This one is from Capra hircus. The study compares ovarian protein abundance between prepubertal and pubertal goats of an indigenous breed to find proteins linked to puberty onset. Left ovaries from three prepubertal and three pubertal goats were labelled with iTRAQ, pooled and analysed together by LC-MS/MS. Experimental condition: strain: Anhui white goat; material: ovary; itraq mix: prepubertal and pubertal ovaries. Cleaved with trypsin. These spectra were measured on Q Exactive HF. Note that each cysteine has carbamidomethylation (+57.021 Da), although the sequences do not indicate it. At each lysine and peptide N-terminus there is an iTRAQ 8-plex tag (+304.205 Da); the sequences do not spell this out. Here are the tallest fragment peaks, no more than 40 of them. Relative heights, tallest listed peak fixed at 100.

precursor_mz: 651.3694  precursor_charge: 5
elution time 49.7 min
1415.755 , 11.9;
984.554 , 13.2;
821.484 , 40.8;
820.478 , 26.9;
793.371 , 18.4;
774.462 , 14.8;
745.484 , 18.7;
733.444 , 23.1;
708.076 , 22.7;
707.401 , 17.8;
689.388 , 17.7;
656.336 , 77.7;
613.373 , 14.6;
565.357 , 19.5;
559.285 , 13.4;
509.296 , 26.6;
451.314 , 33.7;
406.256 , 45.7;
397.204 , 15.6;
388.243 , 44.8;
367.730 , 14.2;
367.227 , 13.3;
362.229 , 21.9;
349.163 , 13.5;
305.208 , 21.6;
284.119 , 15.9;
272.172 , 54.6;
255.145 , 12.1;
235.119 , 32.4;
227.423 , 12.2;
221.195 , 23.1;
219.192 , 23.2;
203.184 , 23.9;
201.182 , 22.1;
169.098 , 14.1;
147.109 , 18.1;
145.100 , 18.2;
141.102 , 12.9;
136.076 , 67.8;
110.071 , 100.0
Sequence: TPLSALGLKPHNPADILLHPTGEPR
Match probability: 0.90
Competing matches: none
Mods: only the fixed ones
Precursor error: -15.3 ppm
Matched intensity: 37%
Bonds covered: 8 of 24
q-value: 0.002
Peak assignments:
1415.755 , 11.9 <y13>;
984.554 , 13.2 <?>;
821.484 , 40.8 <?>;
820.478 , 26.9 <?>;
793.371 , 18.4 <?>;
774.462 , 14.8 <b5>;
745.484 , 18.7 <b9++>;
733.444 , 23.1 <?>;
708.076 , 22.7 <?>;
707.401 , 17.8 <?>;
689.388 , 17.7 <?>;
656.336 , 77.7 <y6>;
613.373 , 14.6 <b12+++>;
565.357 , 19.5 <?>;
559.285 , 13.4 <y5>;
509.296 , 26.6 <?>;
451.314 , 33.7 <?>;
406.256 , 45.7 <b1>;
397.204 , 15.6 <y7++>;
388.243 , 44.8 <?>;
367.730 , 14.2 <?>;
367.227 , 13.3 <?>;
362.229 , 21.9 <?>;
349.163 , 13.5 <int PHN>;
305.208 , 21.6 <?>;
284.119 , 15.9 <?>;
272.172 , 54.6 <y2>;
255.145 , 12.1 <y2-NH3>;
235.119 , 32.4 <?>;
227.423 , 12.2 <?>;
221.195 , 23.1 <?>;
219.192 , 23.2 <?>;
203.184 , 23.9 <?>;
201.182 , 22.1 <?>;
169.098 , 14.1 <?>;
147.109 , 18.1 <?>;
145.100 , 18.2 <?>;
141.102 , 12.9 <?>;
136.076 , 67.8 <?>;
110.071 , 100.0 <immonium H>